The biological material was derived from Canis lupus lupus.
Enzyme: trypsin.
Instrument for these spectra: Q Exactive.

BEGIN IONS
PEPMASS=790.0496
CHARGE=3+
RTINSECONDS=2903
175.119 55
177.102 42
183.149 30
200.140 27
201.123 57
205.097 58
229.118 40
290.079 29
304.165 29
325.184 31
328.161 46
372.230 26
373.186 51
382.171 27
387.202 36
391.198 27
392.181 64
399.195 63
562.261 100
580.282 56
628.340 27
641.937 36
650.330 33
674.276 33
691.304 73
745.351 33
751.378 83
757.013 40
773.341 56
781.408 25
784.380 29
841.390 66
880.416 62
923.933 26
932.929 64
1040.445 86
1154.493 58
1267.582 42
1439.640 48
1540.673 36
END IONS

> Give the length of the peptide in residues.
Residues: 21.

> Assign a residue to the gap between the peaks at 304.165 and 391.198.
The observed gap, 87.033, agrees with the residue mass of serine (S), 87.032.

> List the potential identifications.
1) GFVSLPLNTGDLNC[+57.0215]ETC[+57.0215]TITR (confidence 99%)

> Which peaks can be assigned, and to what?
y8 = 1040.445, y6 = 751.378, y16++ = 932.929, y7 = 880.416, b2 = 205.097, y9 = 1154.493, internal SL = 201.123, y1 = 175.119, b4-H2O = 373.186, y12 = 1439.640, a2 = 177.102, y10 = 1267.582, internal DL = 229.118, y13 = 1540.673, y5 = 650.330, b3 = 304.165, precursor-NH3+++ = 784.380, internal C[+57.0215]E = 290.079, b4 = 391.198, y16-H2O++ = 923.933

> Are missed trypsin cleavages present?
The peptide contains none.